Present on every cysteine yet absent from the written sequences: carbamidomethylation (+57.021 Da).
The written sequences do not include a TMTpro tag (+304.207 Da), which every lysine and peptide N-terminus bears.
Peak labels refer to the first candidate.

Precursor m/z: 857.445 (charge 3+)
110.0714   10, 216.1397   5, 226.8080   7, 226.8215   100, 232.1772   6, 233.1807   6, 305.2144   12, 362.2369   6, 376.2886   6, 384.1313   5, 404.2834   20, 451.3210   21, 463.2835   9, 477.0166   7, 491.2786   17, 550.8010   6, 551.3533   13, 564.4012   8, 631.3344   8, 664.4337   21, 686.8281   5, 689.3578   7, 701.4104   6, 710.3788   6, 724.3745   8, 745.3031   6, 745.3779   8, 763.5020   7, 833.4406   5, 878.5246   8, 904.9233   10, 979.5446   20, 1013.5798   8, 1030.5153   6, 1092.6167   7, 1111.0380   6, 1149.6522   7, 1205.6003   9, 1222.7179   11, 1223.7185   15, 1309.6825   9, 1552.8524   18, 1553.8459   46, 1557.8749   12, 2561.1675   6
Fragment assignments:
* 664.43 = b3
* 451.32 = y1
* 404.28 = b1
* 979.54 = b6
* 551.35 = b2
* 305.21 = whole tag
* 110.07 = Imm-H
* 1309.68 = b9
* 631.33 = y8²⁺
* 878.52 = y5
* 1149.65 = b8
* 763.50 = y4
* 376.29 = a1
* 384.13 = int(HMD)
Shortlist:
* VFIAEDLGCHMDDVNVK | 0.99
Elemental formula: C100[13C]14H182N24[15N]4O34S2
Intensity explained: 31%
Bond coverage: 9 of 16
Neutral mass: 2569.313 Da

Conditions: Protein cleavage by trypsin. The instrument was Orbitrap Fusion Lumos.